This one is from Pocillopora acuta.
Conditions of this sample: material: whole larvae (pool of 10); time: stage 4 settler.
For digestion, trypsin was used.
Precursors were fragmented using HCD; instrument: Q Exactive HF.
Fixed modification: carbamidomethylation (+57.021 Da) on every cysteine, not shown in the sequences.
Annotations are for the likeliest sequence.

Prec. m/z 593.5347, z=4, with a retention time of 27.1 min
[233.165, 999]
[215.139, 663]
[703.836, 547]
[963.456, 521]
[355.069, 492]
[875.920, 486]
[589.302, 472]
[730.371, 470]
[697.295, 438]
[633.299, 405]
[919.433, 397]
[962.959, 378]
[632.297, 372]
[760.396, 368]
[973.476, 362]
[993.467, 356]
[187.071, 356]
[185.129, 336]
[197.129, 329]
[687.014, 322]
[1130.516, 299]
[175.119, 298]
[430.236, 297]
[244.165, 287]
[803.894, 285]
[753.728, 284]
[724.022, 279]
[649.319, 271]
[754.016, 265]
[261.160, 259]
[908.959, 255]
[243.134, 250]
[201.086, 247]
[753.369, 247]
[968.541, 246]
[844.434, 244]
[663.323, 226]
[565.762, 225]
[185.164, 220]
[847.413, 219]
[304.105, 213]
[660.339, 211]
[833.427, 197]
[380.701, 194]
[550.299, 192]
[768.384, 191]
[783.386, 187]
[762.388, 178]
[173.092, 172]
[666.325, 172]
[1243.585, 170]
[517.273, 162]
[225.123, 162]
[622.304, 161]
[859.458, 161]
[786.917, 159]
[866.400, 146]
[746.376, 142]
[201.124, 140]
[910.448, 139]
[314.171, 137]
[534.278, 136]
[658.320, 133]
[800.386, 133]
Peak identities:
y4: 534.278
y5 +E: 663.323
y6 +V: 762.388
y7 +A: 833.427
y8 +C: 993.467
y9 +H: 1130.516
y9++: 565.762
y10 +L: 1243.585
y10++: 622.304
y11++ +Y: 703.836
y12++ +V: 753.369
y13++ +T: 803.894
y14++ +S: 847.413
y15++ +G: 875.920
y17++ +SS: 962.959
b2 +FL: 261.160
b9: 866.400
b17++: 919.433
a2: 233.165
y17++ 13C: 963.456
Sequences that fit:
1. FLGESSGSTVYLHCAVEACRK, 99%
Modifications: only the fixed ones
Chemical formula: C101H159N29O33S2
Error: +0.0 ppm
Explained intensity: 35%
Stretches of unproven order: F1-L2, G3-E4, A18-K21
Probably mixed in: LAELEEDLKQTQDVKDNVER, charge 4, m/z 593.80; its peaks: y1 175.119, b2 185.129, b3 314.171, y4 517.273, y5 632.297, y6 760.396, y7 859.458